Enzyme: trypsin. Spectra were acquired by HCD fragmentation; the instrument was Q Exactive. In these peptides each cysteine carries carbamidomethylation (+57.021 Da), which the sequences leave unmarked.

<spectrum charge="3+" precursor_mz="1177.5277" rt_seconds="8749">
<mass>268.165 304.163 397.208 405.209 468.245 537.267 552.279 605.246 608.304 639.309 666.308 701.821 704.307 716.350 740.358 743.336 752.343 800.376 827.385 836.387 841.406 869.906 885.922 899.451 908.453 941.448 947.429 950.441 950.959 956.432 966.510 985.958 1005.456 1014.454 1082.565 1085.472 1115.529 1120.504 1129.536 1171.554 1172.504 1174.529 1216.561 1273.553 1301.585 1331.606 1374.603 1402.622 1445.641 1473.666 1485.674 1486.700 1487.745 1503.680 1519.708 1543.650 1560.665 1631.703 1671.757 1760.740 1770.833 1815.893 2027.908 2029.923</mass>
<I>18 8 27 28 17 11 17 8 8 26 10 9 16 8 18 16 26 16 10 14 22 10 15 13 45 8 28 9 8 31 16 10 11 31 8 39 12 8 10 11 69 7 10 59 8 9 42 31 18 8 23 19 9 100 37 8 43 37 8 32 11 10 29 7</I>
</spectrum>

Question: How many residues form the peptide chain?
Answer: Residues: 34.

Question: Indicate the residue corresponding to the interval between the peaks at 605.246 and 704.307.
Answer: A residue mass of 99.068, that of valine (V), matches the observed gap of 99.061.

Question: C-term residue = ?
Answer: That is arginine (R).

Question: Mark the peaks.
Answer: y2 = 304.16 | y3 = 405.21 | y4 = 552.28 | y5 = 639.31 | y6 = 740.36 | y7 = 841.41 | y8 = 956.43 | y9 = 1085.47 | y10 = 1172.50 | y11 = 1273.55 | y12 = 1374.60 | y13 = 1445.64 | y14 = 1560.67 | y15 = 1631.70 | y16 = 1760.74 | y19 = 2027.91 | y19++ = 1014.45 | b6 = 605.25 | b7 = 704.31 | b9 = 947.43 | b11 = 1115.53 | b12 = 1216.56 | b13 = 1331.61 | b13++ = 666.31 | b14 = 1402.62 | b14++ = 701.82 | b15 = 1503.68 | b15++ = 752.34 | b17 = 1671.76 | b17++ = 836.39 | b18 = 1770.83 | b18++ = 885.92 | b19++ = 950.44 | b20++ = 985.96 | y14-NH3 = 1543.65 | y19-H2O++ = 1005.46 | b15-H2O = 1485.67 | b15-H2O++ = 743.34 | b17-H2O++ = 827.39 | b19-H2O++ = 941.45 | b23-H2O++ = 1120.50 | internal-PAV = 268.17 | internal-PAVE = 397.21 | internal-PAVEA = 468.25

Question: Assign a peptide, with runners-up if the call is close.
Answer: SDATTEVKDPATDATPAVEAS(+27.99)ATTSEDTTSFTER, probability 0.90

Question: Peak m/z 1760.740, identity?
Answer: The ion y16 gives the peak at m/z 1760.740; it corresponds to the last 16 residues (EASATTSEDTTSFTER), charge 1+.